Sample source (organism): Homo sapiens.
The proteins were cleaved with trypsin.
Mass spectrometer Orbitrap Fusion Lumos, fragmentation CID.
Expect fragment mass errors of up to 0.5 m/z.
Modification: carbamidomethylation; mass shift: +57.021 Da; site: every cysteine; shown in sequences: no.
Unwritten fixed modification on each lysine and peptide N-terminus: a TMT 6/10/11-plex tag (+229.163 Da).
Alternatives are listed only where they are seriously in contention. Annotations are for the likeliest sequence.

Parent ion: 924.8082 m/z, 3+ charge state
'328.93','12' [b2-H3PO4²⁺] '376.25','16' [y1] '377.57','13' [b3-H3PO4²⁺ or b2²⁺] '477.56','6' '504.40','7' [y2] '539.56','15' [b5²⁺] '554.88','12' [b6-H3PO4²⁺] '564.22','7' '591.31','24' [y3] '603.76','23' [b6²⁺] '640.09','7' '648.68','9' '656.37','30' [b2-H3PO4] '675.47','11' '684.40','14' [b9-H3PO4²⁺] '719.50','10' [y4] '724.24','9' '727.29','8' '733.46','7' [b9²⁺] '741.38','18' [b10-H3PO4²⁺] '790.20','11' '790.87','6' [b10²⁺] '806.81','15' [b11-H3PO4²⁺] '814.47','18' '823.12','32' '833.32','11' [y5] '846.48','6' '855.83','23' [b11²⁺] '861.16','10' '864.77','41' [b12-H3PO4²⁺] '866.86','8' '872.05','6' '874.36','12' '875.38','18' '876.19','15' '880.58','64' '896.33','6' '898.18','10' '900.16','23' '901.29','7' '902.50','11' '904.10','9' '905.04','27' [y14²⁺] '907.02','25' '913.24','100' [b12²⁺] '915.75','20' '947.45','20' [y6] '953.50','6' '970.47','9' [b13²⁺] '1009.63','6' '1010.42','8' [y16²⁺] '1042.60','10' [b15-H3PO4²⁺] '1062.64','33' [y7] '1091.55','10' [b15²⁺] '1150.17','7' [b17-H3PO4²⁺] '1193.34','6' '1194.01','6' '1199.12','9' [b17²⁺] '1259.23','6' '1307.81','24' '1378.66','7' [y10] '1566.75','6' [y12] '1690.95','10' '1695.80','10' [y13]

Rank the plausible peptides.
KS[+79.9663]PLIESTANMDNNQSQK (0.99)

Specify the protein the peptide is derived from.
Protein phosphatase 1 regulatory subunit 12A (PPP1R12A, O14974), residues 298 to 315.

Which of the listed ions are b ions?
b5, b6, b9, b10, b11, b12, b13, b15 and b17.